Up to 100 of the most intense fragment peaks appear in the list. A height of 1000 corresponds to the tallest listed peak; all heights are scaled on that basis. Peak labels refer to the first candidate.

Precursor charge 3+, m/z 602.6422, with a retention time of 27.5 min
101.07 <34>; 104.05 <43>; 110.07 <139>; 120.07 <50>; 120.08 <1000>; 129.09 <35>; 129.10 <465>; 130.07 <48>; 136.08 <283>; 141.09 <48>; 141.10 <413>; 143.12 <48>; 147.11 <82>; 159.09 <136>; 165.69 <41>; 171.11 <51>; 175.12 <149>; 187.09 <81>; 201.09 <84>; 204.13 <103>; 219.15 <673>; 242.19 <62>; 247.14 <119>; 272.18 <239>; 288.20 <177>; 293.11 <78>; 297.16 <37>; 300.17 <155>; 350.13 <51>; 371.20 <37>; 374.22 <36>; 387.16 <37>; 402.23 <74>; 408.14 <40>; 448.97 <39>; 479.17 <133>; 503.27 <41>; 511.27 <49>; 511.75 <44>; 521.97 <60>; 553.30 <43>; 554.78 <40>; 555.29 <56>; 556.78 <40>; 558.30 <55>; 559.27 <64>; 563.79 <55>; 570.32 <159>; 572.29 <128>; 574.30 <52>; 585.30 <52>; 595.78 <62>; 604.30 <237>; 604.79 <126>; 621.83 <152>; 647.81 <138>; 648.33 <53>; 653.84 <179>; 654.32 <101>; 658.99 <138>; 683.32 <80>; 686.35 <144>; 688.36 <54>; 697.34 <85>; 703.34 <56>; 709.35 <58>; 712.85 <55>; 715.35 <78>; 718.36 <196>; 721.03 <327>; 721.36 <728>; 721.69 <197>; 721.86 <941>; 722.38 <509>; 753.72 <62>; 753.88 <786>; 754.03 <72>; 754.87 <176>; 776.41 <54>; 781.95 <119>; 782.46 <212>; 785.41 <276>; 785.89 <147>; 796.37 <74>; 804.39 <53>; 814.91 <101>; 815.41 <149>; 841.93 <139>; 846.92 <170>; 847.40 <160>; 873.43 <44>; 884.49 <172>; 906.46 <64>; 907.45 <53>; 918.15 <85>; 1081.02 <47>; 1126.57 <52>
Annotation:
104.05  immonium M
120.08  immonium F
159.09  immonium W
175.12  y1
272.18  a2
288.20  y2
300.17  b2
595.78  y10-NH3++
604.30  y10++
653.84  y11++
709.35  y12-H2O++
718.36  y12++
753.88  y13++
814.91  y14-CH4SO++
846.92  y14++
First choice: IWAEVPM[Oxidation]GERFGELR
P(correct): 99%
Close rivals: none in contention
Mods: oxidation on M7
Formula: C81H124N22O23S
Monoisotopic mass: 1804.8930 Da
Error: +6.5 ppm
Species: Acididesulfobacillus acetoxydans

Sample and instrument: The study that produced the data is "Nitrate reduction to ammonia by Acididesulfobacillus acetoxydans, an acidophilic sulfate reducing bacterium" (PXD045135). The sample analysed here came from Acididesulfobacillus acetoxydans. Conditions of this sample: strain: DSM 29876; material: cells; medium: anoxic basal medium with glycerol and yeast extract; time: mid-exponential phase; treatment: sulfate as electron acceptor (20 mM sulfate). The digest was prepared with trypsin. Acquisition details: instrument Orbitrap Exploris 480, fragmentation HCD.